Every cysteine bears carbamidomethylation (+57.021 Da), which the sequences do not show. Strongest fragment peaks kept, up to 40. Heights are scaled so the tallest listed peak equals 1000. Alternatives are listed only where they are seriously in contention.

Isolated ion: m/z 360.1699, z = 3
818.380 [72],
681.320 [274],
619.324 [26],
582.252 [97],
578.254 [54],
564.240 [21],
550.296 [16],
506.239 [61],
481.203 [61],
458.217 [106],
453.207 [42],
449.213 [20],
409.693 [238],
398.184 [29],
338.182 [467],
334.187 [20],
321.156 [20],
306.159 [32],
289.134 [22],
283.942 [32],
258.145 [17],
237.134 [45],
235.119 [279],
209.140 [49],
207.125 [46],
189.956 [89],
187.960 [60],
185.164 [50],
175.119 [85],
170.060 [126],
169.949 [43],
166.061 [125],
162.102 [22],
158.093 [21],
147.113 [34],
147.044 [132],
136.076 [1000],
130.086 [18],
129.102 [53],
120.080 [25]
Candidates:
* YPHVEDYR	99%
PTMs: none | Elemental formula: C49H67N13O15 | Mass error: -0.1 ppm | Matched intensity: 76% | Cleavages seen: 7 of 7 | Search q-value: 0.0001 | Protein match: Proteasome activator complex subunit 3 (PSME3, P61289) | Protein positions: 196-203 | Precursor neutral mass: 1077.488 Da | Residues the ladder does not order: none
Peak identities: Y immonium = 136.076, y1-NH3 = 158.093, y1 = 175.119, internal PH-CO = 207.125, internal HV-CO = 209.140, internal PH = 235.119, internal HV = 237.134, y2-NH3 = 321.156, internal PHV = 334.187, y2 = 338.182, b3 = 398.184, y6 2+ = 409.693, y7-H2O 2+ = 449.213, y3 = 453.207, y7 2+ = 458.217, internal HVED = 481.203, y4-H2O = 564.240, internal PHVED = 578.254, y4 = 582.252, y5 = 681.320, y6 = 818.380

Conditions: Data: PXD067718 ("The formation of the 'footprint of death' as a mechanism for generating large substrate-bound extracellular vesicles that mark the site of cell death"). The sample was sourced from Homo sapiens. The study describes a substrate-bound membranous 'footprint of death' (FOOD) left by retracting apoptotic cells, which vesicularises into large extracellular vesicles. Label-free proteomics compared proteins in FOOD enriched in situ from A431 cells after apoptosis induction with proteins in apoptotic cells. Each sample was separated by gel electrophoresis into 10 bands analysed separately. Sample details: strain: A431; treatment: BH3-mimetic cocktail (ABT-737 plus S63845); dose: 2.5 µM ABT-737, 0.5 µM S63845. Peptides were produced with trypsin as the protease. Recorded with HCD fragmentation (instrument: Orbitrap Eclipse).